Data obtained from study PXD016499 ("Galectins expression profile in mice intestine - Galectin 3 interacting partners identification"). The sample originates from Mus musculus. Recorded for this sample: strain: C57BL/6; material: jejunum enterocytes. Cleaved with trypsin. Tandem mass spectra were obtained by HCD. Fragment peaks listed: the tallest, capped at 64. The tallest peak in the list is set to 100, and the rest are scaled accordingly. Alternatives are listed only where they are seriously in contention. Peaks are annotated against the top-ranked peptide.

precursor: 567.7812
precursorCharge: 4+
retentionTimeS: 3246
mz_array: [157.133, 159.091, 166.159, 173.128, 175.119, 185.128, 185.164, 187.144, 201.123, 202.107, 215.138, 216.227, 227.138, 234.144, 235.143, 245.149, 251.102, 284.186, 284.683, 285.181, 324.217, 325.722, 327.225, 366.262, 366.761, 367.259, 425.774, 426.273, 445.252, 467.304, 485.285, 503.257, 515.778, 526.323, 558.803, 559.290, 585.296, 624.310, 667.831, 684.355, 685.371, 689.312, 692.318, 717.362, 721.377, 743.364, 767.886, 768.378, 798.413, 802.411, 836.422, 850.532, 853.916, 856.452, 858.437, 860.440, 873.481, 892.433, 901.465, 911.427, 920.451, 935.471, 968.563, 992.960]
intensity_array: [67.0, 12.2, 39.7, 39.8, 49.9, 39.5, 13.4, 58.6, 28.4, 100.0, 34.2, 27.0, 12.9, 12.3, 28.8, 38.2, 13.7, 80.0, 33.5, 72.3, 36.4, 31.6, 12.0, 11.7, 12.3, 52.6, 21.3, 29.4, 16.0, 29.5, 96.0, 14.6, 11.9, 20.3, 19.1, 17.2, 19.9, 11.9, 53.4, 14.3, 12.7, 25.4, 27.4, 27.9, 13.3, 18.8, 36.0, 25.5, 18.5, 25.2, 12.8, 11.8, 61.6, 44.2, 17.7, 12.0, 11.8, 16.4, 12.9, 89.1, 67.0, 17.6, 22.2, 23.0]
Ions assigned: 175.12 is y1 +R; 624.31 is y10^2; 667.83 is y11^2 +S; 717.36 is y12^2 +V; 767.89 is y13^2 +T; 853.92 is y15^2 +GD; 911.43 is y16^2 +D; 992.96 is y17^2 +Y; 185.13 is b2 +AL; 157.13 is a2
Suggested sequence: ALVYDGDTVSVHRPSFYADR
Confidence: strong
Chemical formula: C101H150N28O32; Mass error: -0.6 ppm; Matched intensity: 23%; Cleavages seen: 9 of 19; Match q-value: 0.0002; From protein: Phosphatidylinositol 4-phosphate 5-kinase type-1 beta (Pip5k1b, P70181); Protein positions: 367-386; Species: Mus musculus; Measured neutral mass: 2267.096 Da; Residues whose order the peaks leave open: A1-L2, G6-D7, V11-D19